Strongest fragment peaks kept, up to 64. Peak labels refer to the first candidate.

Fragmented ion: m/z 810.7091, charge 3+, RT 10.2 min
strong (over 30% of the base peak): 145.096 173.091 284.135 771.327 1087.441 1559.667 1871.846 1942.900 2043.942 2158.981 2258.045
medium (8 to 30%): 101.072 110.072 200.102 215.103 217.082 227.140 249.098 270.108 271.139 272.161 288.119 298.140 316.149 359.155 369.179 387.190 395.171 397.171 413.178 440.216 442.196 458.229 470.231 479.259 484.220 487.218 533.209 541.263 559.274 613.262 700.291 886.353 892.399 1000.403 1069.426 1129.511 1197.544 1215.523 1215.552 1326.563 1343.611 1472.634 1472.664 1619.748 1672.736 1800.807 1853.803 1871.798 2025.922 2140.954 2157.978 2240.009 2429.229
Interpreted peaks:
imm(Q): 101.072
imm(H): 110.072
a2: 145.096
b2: 173.091
AQ internal: 200.102
VD internal: 215.103
DT internal: 217.082
DTA-H2O internal: 270.108
AAQ internal: 271.139
b3: 272.161
y2: 284.135
DTA internal: 288.119
VDT-H2O internal: 298.140
VDT internal: 316.149
DTAA internal: 359.155
b4-H2O: 369.179
b4: 387.190
y3-H2O: 395.171
y3: 413.178
QISE internal: 458.229
b5-H2O: 470.231
y4: 484.220
b6-H2O: 541.263
b6: 559.274
y5: 613.262
y6: 700.291
y7: 771.327
y8: 886.353
y16-NH3 2+: 892.399
y9: 1000.403
y10-H2O: 1069.426
y10: 1087.441
y21 2+: 1129.511
y11: 1215.523
precursor 2+: 1215.552
y12-NH3: 1326.563
y13: 1472.634
y14: 1559.667
y15: 1672.736
y16: 1800.807
y17-H2O: 1853.803
y17: 1871.846
y18: 1942.900
y19-H2O: 2025.922
y19: 2043.942
y20-H2O: 2140.954
y20: 2158.981
y21-H2O: 2240.009
y21: 2258.045
Ranked matches:
1. TAVDTAAQISEQKSNDASEAEHQ (confident, 99%)
Chemical formula: C97H156N30O43; Error: +4.6 ppm; Share of listed intensity explained: 85%; Bonds covered: 19 of 22; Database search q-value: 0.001; Protein: HLA class I histocompatibility antigen, alpha chain E (HLA-E, P13747); Precursor neutral mass: 2429.105 Da; Stretches of unproven order: T1-A2, E11-Q12, H22-Q23

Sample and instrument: Biological source: Homo sapiens. Conditions of this sample: run type: fraction series; strain: IHW09090; material: HLA-homozygous B lymphoblastoid cells; medium: RPMI with 15% fetal bovine serum and sodium pyruvate; extract: HLA-DQ-bound peptides (SPVL3 antibody affinity eluate); fraction: RP-HPLC fraction 17. No protease was used to prepare these peptides. These spectra were measured on TripleTOF 5600.